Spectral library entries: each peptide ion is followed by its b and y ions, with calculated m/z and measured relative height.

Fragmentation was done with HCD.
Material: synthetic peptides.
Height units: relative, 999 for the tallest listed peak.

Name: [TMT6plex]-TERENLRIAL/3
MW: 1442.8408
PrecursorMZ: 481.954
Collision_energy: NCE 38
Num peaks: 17
132.102 959 y1
203.139 639 y2
308.684 639 b3²⁺
316.223 40 y3
331.218 399 b1
373.206 240 b4²⁺
430.227 999 b5²⁺
460.260 719 b2
472.324 440 y4
486.769 839 b6²⁺
492.801 519 y8²⁺
557.322 679 y9²⁺
564.820 120 b7²⁺
585.408 320 y5
621.362 80 b8²⁺
699.451 399 y6
828.494 320 y7

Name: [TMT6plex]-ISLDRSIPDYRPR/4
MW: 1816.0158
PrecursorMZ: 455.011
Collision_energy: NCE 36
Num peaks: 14
175.119 60 y1
214.640 10 y3²⁺
272.172 130 y2
296.172 999 y4²⁺
343.254 20 b1
402.212 20 y6²⁺
407.753 40 b5²⁺
430.286 30 b2
451.269 40 b6²⁺
507.811 40 b7²⁺
543.370 20 b3
556.337 20 b8²⁺
613.851 330 b9²⁺
658.397 50 b4

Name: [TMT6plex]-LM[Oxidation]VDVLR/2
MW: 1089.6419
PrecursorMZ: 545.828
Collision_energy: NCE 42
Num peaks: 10
175.119 999 y1
288.203 70 y2
343.254 300 b1
387.271 969 y3
490.290 100 b2
502.298 60 y4
589.358 20 b3
601.367 70 y5
704.385 160 b4
803.453 50 b5

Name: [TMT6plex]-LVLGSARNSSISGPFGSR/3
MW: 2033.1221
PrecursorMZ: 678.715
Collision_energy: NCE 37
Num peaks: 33
175.119 708 y1
262.151 42 y2
282.150 42 y5²⁺
319.172 125 y3
343.254 791 b1
442.323 541 b2
463.803 416 b7²⁺
520.824 42 b8²⁺
555.407 250 b3
563.294 250 y5
564.340 125 b9²⁺
607.856 416 b10²⁺
612.428 208 b4
620.315 333 y6
632.823 42 y12²⁺
664.398 291 b11²⁺
668.342 42 y13²⁺
699.460 291 b5
707.347 833 y7
707.914 375 b12²⁺
736.425 999 b13²⁺
740.369 291 y15²⁺
770.497 208 b6
784.952 83 b14²⁺
796.911 500 y16²⁺
820.431 291 y8
846.445 708 y17²⁺
858.486 291 b15²⁺
886.996 208 b16²⁺
907.463 250 y9
930.512 375 b17²⁺
994.495 208 y10
1108.538 250 y11

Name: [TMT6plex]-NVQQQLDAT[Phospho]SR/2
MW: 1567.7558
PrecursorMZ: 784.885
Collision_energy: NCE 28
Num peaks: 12
175.119 250 y1
262.151 949 y2
344.213 170 b1
443.282 220 b2
514.202 150 y4
571.340 190 b3
629.229 70 y5
699.399 160 b4
827.457 160 b5
940.541 210 b6
1055.568 999 b7
1126.605 60 b8

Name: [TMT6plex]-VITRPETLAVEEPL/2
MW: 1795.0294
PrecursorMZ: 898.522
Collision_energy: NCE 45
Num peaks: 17
132.102 120 y1
229.155 999 y2
329.239 629 b1
442.323 410 b2
513.811 90 b7²⁺
543.370 170 b3
570.353 130 b8²⁺
605.871 140 b9²⁺
699.471 60 b4
719.927 20 b11²⁺
770.429 20 y7
925.567 40 b6
1026.615 40 b7
1139.699 30 b8
1210.736 40 b9
1309.804 10 b10
1438.847 10 b11

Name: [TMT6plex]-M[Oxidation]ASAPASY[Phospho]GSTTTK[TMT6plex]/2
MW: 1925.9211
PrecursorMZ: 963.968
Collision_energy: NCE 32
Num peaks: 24
376.276 450 y1
377.206 360 b1
448.243 250 b2
477.323 280 y2
535.275 330 b3
578.371 150 y3
606.312 839 b4
661.316 170 y10²⁺
679.419 140 y4
696.834 30 y11²⁺
703.365 20 b5
766.451 70 y5
774.402 150 b6
823.472 200 y6
861.434 40 b7
1066.502 90 y7
1104.463 40 b8
1153.534 170 y8
1161.485 40 b9
1224.571 100 y9
1321.624 999 y10
1392.661 200 y11
1479.693 180 y12
1550.730 160 y13

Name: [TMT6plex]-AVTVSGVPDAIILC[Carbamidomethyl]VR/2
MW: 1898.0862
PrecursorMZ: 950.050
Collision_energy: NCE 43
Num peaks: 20
175.119 410 y1
274.187 90 y2
301.207 999 b1
400.276 569 b2
434.218 70 y3
501.323 539 b3
547.302 50 y4
600.392 200 b4
660.386 80 y5
687.424 180 b5
744.445 370 b6
773.470 40 y6
843.514 350 b7
844.507 729 y7
1055.593 50 b9
1056.587 160 y9
1126.631 40 b10
1212.677 40 y11
1299.709 70 y12
1598.893 30 y15

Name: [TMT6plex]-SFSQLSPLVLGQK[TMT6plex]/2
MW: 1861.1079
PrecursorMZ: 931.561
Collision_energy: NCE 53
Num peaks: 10
317.202 999 b1
376.276 260 y1
464.271 509 b2
504.334 40 y2
551.303 500 b3
561.356 120 y3
674.440 60 y4
679.361 480 b4
792.445 110 b5
879.477 90 b6

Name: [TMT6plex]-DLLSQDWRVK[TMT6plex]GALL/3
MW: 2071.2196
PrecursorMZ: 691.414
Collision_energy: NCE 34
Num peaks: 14
245.186 10 y2
345.197 90 b1
458.281 60 b2
571.365 70 b3
586.379 999 y8²⁺
622.335 20 b8²⁺
658.397 40 b4
730.502 20 y5
751.438 20 y11²⁺
786.456 20 b5
807.980 30 y12²⁺
829.571 30 y6
864.522 50 y13²⁺
901.483 320 b6